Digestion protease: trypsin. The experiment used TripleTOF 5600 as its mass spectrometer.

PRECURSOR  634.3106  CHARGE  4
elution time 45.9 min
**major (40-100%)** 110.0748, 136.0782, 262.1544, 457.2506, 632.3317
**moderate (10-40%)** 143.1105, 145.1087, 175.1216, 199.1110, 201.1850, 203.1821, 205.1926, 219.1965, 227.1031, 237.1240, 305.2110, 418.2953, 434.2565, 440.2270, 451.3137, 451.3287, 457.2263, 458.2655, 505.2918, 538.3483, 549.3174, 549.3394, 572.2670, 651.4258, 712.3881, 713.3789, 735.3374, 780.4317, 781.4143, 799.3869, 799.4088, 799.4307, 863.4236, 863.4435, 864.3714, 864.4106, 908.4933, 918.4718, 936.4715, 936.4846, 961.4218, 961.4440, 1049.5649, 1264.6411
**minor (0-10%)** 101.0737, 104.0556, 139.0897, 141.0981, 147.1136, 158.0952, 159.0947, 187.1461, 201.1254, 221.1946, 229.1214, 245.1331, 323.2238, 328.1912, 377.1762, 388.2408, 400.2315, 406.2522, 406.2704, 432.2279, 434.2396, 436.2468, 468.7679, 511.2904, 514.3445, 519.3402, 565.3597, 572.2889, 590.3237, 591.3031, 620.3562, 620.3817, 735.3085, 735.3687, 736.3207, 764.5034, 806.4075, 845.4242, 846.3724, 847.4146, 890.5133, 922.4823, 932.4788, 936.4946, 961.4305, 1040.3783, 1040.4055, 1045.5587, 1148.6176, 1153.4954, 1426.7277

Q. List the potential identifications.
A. (+304.21)-IMYSHLVDYFPEYDGPQR (0.99)

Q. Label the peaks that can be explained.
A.
ion	m/z
y4	457.2506
immonium Y	136.0782
b8²⁺	632.3317
b4	799.4307
y6	735.3374
b1	418.2953
b6	1049.5649
y7	864.3714
y1	175.1216
cleaved tag	305.2110
b2	549.3394
b4-H2O	781.4143
b3	712.3881
a5	908.4933
b5-H2O	918.4718
y8	961.4440
y4-NH3	440.2270
immonium M	104.0556
y7-H2O	846.3724
y5	572.2889
y3	400.2315
y1-NH3	158.0952
b9	1426.7277
b5	936.4946

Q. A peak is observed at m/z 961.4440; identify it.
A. m/z: 961.4440 | Ion: y8 | Description: the last 8 residues (PEYDGPQR), charge 1+